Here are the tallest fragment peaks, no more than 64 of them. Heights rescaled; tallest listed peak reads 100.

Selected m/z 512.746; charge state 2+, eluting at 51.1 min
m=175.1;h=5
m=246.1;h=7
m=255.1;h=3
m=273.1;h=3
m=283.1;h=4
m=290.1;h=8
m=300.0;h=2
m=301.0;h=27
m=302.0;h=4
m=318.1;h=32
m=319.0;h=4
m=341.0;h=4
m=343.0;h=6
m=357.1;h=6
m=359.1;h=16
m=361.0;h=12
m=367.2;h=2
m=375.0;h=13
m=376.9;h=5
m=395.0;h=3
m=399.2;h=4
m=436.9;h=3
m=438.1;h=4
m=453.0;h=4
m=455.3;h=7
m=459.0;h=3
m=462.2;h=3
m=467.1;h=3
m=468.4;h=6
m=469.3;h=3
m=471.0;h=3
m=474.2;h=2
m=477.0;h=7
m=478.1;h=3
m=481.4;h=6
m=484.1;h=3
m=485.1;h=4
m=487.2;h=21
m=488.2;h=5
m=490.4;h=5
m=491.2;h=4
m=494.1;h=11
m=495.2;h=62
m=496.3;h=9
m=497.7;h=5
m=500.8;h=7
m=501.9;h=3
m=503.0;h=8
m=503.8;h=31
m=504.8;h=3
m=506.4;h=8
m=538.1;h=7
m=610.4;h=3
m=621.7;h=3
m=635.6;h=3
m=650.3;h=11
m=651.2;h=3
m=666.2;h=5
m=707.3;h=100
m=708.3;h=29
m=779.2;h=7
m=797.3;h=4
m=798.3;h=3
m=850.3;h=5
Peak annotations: y6 (707.3); b2 (318.1); parent-18^2+ (503.8); y6 isotope (708.3); b2-17 (301.0); y4 (487.2); y3 (359.1); b3 (375.0); y5 (650.3); a2 (290.1); y2 (246.1); b4 (538.1); b6 (779.2); b3-18 (357.1); b7 (850.3); b5 (666.2); y1 (175.1); y4 isotope (488.2); y5 isotope (651.2); b2-18 (300.0)
Hits: {"DW[Oxidation]GYQLAR": "90%"}
Modified residues: oxidation on W2 | Molecular formula: C46H65N13O14 | Intensity explained: 57% | Residues the ladder does not order: D1-W2

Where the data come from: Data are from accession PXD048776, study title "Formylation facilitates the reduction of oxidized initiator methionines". Species: Escherichia coli. The study asks how formylation or acetylation of initiator methionines affects their oxidation and their enzymatic reduction by methionine sulfoxide reductases. These two runs appear to be in vitro assays of a formylated MobB N-terminal substrate reduced by MsrA or by MsrB. Digestion of the proteins employed trypsin. Acquired with CID fragmentation. Fragments were measured at unit resolution, so match them within 0.5 m/z.